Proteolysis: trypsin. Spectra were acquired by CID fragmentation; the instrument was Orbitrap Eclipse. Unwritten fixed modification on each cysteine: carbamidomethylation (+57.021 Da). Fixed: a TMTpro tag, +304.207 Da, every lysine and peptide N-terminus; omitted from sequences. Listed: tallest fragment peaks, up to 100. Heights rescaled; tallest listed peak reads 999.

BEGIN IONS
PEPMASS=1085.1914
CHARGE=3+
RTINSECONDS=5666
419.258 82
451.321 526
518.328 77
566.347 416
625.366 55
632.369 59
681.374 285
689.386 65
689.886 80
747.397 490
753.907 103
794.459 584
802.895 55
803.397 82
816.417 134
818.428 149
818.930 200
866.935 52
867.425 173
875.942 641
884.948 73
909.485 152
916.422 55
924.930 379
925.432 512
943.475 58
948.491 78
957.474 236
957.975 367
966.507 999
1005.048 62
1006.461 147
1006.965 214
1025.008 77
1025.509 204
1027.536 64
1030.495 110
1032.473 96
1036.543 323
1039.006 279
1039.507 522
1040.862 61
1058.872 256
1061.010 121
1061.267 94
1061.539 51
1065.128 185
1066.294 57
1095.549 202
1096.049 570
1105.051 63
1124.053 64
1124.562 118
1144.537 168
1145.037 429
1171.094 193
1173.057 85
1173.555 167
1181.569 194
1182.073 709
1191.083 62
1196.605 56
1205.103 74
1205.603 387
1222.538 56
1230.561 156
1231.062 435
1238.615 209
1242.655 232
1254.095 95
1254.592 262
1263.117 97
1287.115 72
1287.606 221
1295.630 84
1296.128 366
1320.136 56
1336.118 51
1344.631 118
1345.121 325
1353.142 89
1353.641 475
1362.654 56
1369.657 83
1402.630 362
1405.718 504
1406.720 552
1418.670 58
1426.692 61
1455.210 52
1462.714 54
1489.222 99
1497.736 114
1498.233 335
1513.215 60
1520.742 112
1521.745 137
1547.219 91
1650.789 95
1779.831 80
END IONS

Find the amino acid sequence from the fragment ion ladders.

The neutral mass is 3252.552 Da for the 3+ precursor at m/z 1085.1914.

Take water plus a proton (19.018) as the start and read the y series from the C-terminus:
y1 451.321: +432.303 = K(+304.21)
y2 566.347: +115.026 = D
y3 681.374: +115.027 = D
y4 794.459: +113.085 = L/I
y5 909.485: +115.026 = D
y6 966.507: +57.022 = G
y8 1242.655: +276.148 = maybe L/I + Y; order not shown
y9 1405.718: +163.063 = Y
y10 1520.742: +115.024 = D
What is left from the last y ion to MH+: 1732.82 = a gap, not read here

The b ions, taken from the N-terminus, build up from a proton (1.007):
b1 419.258: +418.251 = N with the terminal +304.21
b2 518.328: +99.070 = V
b3 632.369: +114.041 = N
b4 747.397: +115.028 = D

The complement of y 1520.742 lies 986.43 from b 747.397: a gap, not read here

Partial sequence: NVND<gap 986.43>DY<gap 276.148>GDLDDK. Read L as L or I.

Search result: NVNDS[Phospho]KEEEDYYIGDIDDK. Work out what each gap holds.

986.43 = S[Phospho]K[TMTpro]EEE (calculated 986.428)
276.148 = YI (calculated 276.147)
The whole peptide comes to 3252.553 Da, against 3252.552 measured.

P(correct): 99%
Fragment assignments: 419.258 = b1+; 451.321 = y1+; 518.328 = b2+; 566.347 = y2+; 632.369 = b3+; 681.374 = y3+; 689.386 = b7-H3PO4++; 689.886 = b7-H3PO4++ isotope; 747.397 = b4+; 753.907 = b8-H3PO4++; 794.459 = y4+; 802.895 = b8++; 803.397 = b8++ isotope; 816.417 = b5-H3PO4+; 818.428 = b9-H3PO4++; 818.930 = b9-H3PO4++ isotope; 875.942 = b10-H3PO4++; 909.485 = y5+; 916.422 = b10-NH3++; 924.930 = b10++; 925.432 = b10++ isotope; 948.491 = y6-H2O+; 957.474 = b11-H3PO4++; 957.975 = b11-H3PO4++ isotope; 966.507 = y6+; 1006.461 = b11++; 1006.965 = b11++ isotope; 1039.006 = b12-H3PO4++; 1039.507 = b12-H3PO4++ isotope; 1095.549 = b13-H3PO4++; 1124.053 = b14-H3PO4++; 1124.562 = b14-H3PO4++ isotope; 1144.537 = b13++; 1145.037 = b13++ isotope; 1181.569 = b15-H3PO4++; 1205.103 = y15-H3PO4++; 1230.561 = b15++; 1231.062 = b15++ isotope; 1242.655 = y8+; 1254.095 = y15++; 1254.592 = y15++ isotope; 1295.630 = b17-H3PO4++; 1353.142 = b18-H3PO4++; 1405.718 = y9+; 1406.720 = y9+ isotope; 1520.742 = y10+; 1521.745 = y10+ isotope